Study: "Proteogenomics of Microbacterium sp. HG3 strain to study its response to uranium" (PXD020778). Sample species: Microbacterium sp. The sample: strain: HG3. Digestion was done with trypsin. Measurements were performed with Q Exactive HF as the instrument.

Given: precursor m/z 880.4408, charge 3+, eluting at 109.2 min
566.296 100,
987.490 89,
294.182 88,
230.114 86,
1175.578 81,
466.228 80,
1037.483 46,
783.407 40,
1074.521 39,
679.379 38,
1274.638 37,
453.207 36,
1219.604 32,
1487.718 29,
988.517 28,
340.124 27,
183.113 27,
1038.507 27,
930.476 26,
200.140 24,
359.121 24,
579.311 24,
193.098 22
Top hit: SDHLLIGDADVTQVTSGFGFIGDFK (confidence 99%)
PTMs: none; Chemical formula: C119H179N29O39; Monoisotopic mass: 2638.2915 Da; Precursor mass error: +3.4 ppm; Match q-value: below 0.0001; Residues whose order the peaks leave open: S1-H3, G7-D10, V11-Q13, G19-F20, G22-D23, F24-K25
Annotated peaks:
- internal-TQ, 230.11
- y2, 294.18
- b3, 340.12
- internal-GDAD, 359.12
- b4, 453.21
- y4, 466.23
- b5, 566.30
- y5, 579.31
- b6, 679.38
- y7, 783.41
- y8, 930.48
- y9, 987.49
- b10, 1037.48
- y10, 1074.52
- y11, 1175.58
- b12-H2O, 1219.60
- y12, 1274.64